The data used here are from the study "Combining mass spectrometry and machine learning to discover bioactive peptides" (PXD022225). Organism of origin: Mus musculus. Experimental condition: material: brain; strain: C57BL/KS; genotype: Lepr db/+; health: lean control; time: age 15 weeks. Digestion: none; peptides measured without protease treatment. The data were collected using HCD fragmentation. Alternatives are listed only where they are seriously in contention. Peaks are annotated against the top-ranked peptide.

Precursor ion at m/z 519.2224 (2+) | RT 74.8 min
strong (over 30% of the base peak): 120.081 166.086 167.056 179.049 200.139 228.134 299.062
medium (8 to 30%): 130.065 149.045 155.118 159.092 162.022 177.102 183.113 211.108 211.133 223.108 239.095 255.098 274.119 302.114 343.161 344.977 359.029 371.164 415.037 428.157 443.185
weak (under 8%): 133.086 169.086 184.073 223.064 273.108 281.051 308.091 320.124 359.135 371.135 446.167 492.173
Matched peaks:
166.086	y1
223.108	y2
228.134	b2
343.161	b3
320.124	y3-NH3
492.173	y5-NH3
211.108	b2-NH3
200.139	a2
274.119	internal DW-CO
302.114	internal DW
359.135	internal DWG
120.081	imm F
159.092	imm W
Putative peptide: NLDWGDNGF
Confidence in the match: 98%
Chemical formula: C46H60N12O16
Precursor mass error: +5.0 ppm
Share of listed intensity explained: 47%
Neutral mass: 1036.430 Da
Order not fixed by the main ion series: N1-L2, W4-N7